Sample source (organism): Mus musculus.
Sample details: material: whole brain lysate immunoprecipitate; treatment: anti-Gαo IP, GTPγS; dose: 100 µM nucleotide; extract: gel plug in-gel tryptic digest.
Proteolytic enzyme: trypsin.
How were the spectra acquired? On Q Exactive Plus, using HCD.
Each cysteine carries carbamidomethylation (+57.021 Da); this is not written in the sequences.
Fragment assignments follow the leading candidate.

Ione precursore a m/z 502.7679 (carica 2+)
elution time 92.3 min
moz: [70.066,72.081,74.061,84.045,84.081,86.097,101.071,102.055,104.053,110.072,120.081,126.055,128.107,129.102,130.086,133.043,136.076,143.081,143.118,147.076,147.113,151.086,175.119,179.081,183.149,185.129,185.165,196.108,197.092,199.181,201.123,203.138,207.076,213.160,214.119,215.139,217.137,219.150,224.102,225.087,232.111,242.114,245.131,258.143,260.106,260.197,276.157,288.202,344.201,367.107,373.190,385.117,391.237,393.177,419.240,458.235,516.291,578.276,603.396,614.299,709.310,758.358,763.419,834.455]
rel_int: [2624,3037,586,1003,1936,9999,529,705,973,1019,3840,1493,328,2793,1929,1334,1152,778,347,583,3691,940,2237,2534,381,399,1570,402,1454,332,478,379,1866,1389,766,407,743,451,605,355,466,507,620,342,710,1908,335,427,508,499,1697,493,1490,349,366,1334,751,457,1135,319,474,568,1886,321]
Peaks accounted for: 147.11 y1 +K; 260.20 y2 +I; 391.24 y3 +M; 603.40 y5 +VL; 763.42 y6 +C; 834.46 y7 +A; 242.11 b2 +(+42.01)-QA; 614.30 b5 +CVL; 129.10 y1-H2O; 130.09 y1-NH3; 224.10 b2-H2O; 225.09 b2-NH3; 385.12 b3-NH3; 143.08 a1; 214.12 a2; 344.20 internal-VLM; 373.19 internal-CVL; 72.08 immonium V; 84.05 immonium Q-NH3; 84.08 immonium K-NH3; 86.10 immonium L/I; 101.07 immonium Q; 104.05 immonium M; 133.04 immonium C(cam)
Proposed sequence: (+42.01)-QACVLMIK
ID confidence: 80%